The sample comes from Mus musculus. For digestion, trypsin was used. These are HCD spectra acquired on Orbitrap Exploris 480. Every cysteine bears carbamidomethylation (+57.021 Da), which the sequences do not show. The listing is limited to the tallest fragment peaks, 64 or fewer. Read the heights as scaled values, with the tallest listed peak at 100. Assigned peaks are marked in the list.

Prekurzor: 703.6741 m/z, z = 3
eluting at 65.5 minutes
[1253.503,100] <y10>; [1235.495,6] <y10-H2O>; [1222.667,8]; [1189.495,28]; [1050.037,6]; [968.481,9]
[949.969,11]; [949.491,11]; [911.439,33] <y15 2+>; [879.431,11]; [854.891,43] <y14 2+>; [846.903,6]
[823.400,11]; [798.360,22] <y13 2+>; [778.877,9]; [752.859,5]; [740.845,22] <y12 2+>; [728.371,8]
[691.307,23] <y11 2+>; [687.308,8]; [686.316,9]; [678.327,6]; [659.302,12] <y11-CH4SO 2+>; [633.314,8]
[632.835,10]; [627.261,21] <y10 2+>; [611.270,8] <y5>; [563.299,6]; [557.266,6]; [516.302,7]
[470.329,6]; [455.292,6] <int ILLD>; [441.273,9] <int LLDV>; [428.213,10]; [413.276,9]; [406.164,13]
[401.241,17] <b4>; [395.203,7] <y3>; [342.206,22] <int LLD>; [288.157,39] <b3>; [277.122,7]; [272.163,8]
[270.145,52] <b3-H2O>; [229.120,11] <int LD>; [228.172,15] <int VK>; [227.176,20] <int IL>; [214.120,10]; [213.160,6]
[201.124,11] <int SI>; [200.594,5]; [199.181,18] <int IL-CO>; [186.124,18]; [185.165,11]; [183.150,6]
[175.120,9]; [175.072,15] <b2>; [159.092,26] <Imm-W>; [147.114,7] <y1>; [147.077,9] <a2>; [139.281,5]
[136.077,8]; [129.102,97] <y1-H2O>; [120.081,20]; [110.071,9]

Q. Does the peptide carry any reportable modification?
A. Yes. Present: oxidation on M16.

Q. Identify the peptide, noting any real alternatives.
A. SSILLDVKPWDDETDM[+15.9949]TK
Estimated probability: 99%